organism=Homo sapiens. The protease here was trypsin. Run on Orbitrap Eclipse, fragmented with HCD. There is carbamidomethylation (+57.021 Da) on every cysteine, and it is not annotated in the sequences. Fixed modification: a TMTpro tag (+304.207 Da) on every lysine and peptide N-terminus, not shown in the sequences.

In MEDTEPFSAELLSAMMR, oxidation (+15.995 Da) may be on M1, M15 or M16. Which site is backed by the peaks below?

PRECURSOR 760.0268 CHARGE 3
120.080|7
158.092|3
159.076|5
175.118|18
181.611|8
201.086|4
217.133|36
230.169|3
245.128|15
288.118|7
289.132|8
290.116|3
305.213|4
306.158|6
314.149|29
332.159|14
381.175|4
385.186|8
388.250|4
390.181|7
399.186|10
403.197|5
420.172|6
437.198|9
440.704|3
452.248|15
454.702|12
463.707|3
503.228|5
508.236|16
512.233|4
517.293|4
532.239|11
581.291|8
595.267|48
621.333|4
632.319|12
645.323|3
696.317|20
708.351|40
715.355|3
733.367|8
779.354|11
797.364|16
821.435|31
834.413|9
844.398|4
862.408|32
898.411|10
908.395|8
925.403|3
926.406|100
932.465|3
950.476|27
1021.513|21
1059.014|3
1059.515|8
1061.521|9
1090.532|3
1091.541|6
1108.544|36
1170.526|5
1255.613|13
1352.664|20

The modification sits at M1, so the peptide is M(ox)EDTEPFSAELLSAMMR. M1 fits y5 at 595.267, y6 at 708.351 and b5 at 926.406; the alternative, M15, fails to. Evidence: y5 at 595.267, y6 at 708.351 and b5 at 926.406. Fits M1. Does not fit M16.

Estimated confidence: 0.99
Peak assignments: 120.080: immonium F, 158.092: y1-NH3, 159.076: internal-SA, 175.118: y1, 201.086: internal-AE, 217.133: internal-PF-CO, 245.128: internal-PF, 288.118: internal-SAE, 289.132: y2-NH3, 290.116: internal-SAM, 305.213: whole tag, 306.158: y2, 314.149: internal-PFS-H2O, 332.159: internal-PFS, 403.197: internal-PFSA, 420.172: y3-NH3, 437.198: y3, 452.248: b1, 508.236: y4, 517.293: b2-CH4SO, 532.239: internal-PFSAE, 581.291: b2, 595.267: y5, 632.319: b3-CH4SO, 645.323: internal-PFSAEL, 696.317: b3, 708.351: y6, 733.367: b4-CH4SO, 779.354: b4-H2O, 797.364: b4, 821.435: y7, 862.408: b5-CH4SO, 898.411: a5, 908.395: b5-H2O, 926.406: b5, 932.465: y8-H2O, 950.476: y8, 1021.513: y9, 1090.532: y10-H2O, 1108.544: y10, 1170.526: b7, 1255.613: y11, 1352.664: y12